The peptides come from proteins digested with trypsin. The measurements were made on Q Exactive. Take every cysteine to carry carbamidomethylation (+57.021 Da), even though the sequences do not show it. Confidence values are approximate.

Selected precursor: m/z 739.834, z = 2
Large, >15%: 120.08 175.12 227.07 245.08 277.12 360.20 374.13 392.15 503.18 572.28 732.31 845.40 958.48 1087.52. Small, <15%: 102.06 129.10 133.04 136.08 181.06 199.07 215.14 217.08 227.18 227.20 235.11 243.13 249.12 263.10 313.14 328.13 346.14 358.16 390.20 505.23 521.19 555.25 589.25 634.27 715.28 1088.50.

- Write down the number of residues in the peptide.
  Residues: 12.

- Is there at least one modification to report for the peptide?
  The answer is no.

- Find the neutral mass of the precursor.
  A neutral mass of 1477.653 Da follows from (m/z − 1.00728) × 2.

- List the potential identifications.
  - EDFELLCPDGQR (very strong, 99%)

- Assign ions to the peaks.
  102.06 a1
120.08 imm. F
133.04 imm. C(cam)
175.12 y1
215.14 EL-28 internal
217.08 a2
227.07 b2-18
227.18 LL internal
235.11 DF-28 internal
243.13 EL internal
245.08 b2
249.12 FE-28 internal
263.10 DF internal
277.12 FE internal
360.20 y3
374.13 b3-18
390.20 FEL internal
392.15 b3
503.18 b4-18
505.23 DFEL internal
521.19 b4
555.25 y5-17
572.28 y5
634.27 b5
715.28 y6-17
732.31 y6
845.40 y7
958.48 y8
1087.52 y9

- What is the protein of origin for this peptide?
  Serotransferrin (INHCA, A0A8C0TKF4), residues 634 to 645; number of other genes with the same peptide: 1.

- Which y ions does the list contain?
  y1, y3, y5, y6, y7, y8 and y9.

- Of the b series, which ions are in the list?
  b2, b3, b4 and b5.

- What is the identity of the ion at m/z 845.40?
  m/z 845.40, ion y7, the last 7 residues (LCPDGQR), charge 1+.